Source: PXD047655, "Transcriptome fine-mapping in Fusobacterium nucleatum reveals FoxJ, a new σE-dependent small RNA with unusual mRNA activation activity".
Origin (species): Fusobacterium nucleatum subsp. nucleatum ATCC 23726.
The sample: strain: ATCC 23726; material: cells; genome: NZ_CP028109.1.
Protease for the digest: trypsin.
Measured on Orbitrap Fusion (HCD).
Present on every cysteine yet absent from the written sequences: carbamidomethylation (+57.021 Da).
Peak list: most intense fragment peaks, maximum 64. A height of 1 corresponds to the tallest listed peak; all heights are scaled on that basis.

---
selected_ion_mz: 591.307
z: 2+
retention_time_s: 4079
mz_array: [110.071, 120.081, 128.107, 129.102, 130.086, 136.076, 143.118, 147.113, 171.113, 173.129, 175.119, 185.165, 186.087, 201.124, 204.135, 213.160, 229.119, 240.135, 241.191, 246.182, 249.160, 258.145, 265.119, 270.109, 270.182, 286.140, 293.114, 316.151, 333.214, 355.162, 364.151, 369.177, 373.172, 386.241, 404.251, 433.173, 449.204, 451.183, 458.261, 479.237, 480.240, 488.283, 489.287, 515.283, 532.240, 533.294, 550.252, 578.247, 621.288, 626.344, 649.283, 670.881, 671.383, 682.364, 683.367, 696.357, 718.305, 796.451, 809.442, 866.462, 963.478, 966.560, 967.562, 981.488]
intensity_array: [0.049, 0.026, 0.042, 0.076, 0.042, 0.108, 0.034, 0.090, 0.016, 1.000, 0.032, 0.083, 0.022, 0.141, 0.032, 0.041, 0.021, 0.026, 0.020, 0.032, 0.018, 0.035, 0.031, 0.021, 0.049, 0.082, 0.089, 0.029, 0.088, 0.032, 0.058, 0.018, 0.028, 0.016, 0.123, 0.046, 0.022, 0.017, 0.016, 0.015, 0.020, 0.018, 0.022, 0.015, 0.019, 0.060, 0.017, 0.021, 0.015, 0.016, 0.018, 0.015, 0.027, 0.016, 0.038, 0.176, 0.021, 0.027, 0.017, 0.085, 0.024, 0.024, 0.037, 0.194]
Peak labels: 147.11: y1, 246.18: y2, 333.21: y3, 404.25: y4, 533.29: y5, 696.36: y6, 809.44: y7, 866.46: y8, 981.49: y9, 201.12: b2, 316.15: b3, 373.17: b4, 129.10: y1-H2O, 130.09: y1-NH3, 386.24: y4-H2O, 515.28: y5-H2O, 258.15: y5-H2O++, 963.48: y9-H2O, 355.16: b4-H2O, 173.13: a2, 143.12: GI-CO internal, 171.11: GI internal, 229.12: ID internal, 265.12: YE-CO internal, 286.14: IDG internal, 293.11: YE internal, 364.15: YEA internal, 449.20: DGIY internal, 451.18: YEAS internal, 136.08: imm(Y)
Top hit: SIDGIYEASVK [99%]
Mods: none; Molecular formula: C52H84N12O19; Monoisotopic mass: 1180.5976 Da; Intensity explained: 75%; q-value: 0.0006; Source protein: Fructose-bisphosphate aldolase class 1 (fda, Q8RGH3); Protein positions: 285-295; Measured neutral mass: 1180.599 Da; Cleavage: one end was not made by the enzyme